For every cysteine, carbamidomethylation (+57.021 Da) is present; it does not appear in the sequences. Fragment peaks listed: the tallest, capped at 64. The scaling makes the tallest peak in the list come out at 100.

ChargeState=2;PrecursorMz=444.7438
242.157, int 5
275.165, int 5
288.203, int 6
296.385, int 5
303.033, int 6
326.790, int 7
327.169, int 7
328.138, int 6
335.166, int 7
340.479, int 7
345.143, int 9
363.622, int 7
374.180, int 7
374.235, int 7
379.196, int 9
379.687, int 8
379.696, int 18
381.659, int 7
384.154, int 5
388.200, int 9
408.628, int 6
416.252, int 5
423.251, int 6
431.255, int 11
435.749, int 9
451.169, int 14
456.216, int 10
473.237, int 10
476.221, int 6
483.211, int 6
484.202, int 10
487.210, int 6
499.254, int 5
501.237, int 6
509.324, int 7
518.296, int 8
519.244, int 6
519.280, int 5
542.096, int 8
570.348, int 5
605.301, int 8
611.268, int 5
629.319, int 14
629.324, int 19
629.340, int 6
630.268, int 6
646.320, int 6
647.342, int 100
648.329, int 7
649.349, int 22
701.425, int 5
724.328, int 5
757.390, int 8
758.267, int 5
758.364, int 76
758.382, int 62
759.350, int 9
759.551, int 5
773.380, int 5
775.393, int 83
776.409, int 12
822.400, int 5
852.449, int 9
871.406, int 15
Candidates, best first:
  IQESGVQK 0.99
Modified residues: none; Molecular formula: C37H65N11O14; Order not fixed by the main ion series: V6-K8
Assignments:
242.157, int 5 <?>
275.165, int 5 <?>
288.203, int 6 <?>
296.385, int 5 <?>
303.033, int 6 <?>
326.790, int 7 <?>
327.169, int 7 <?>
328.138, int 6 <?>
335.166, int 7 <?>
340.479, int 7 <?>
345.143, int 9 <?>
363.622, int 7 <?>
374.180, int 7 <?>
374.235, int 7 <y3+>
379.196, int 9 <y7-H2O++>
379.687, int 8 <y7-NH3++>
379.696, int 18 <?>
381.659, int 7 <?>
384.154, int 5 <?>
388.200, int 9 <y7++>
408.628, int 6 <?>
416.252, int 5 <?>
423.251, int 6 <?>
431.255, int 11 <y4+>
435.749, int 9 <?>
451.169, int 14 <?>
456.216, int 10 <?>
473.237, int 10 <?>
476.221, int 6 <?>
483.211, int 6 <?>
484.202, int 10 <?>
487.210, int 6 <?>
499.254, int 5 <?>
501.237, int 6 <?>
509.324, int 7 <?>
518.296, int 8 <y5+>
519.244, int 6 <?>
519.280, int 5 <?>
542.096, int 8 <?>
570.348, int 5 <?>
605.301, int 8 <?>
611.268, int 5 <?>
629.319, int 14 <?>
629.324, int 19 <y6-H2O+>
629.340, int 6 <?>
630.268, int 6 <?>
646.320, int 6 <?>
647.342, int 100 <y6+>
648.329, int 7 <?>
649.349, int 22 <?>
701.425, int 5 <?>
724.328, int 5 <?>
757.390, int 8 <y7-H2O+>
758.267, int 5 <?>
758.364, int 76 <y7-NH3+>
758.382, int 62 <?>
759.350, int 9 <?>
759.551, int 5 <?>
773.380, int 5 <?>
775.393, int 83 <y7+>
776.409, int 12 <?>
822.400, int 5 <?>
852.449, int 9 <?>
871.406, int 15 <?>

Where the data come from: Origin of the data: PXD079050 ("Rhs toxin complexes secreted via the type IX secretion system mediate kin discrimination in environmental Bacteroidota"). Sample: Chryseobacterium nematophagum. The study asks how Rhs toxin complexes (RtnA, RtnB, RtnC) of Chryseobacterium nematophagum are secreted and whether secretion depends on the type IX secretion system. Culture supernatant proteins (secretomes) from wild type and a T9SS mutant were compared by label-free proteomics, three replicates each. Recorded for this sample: material: culture supernatant (secreted proteins); genotype: wild type; time: overnight culture; extract: TCA precipitation. Digestion enzyme: trypsin. Spectra from timsTOF HT.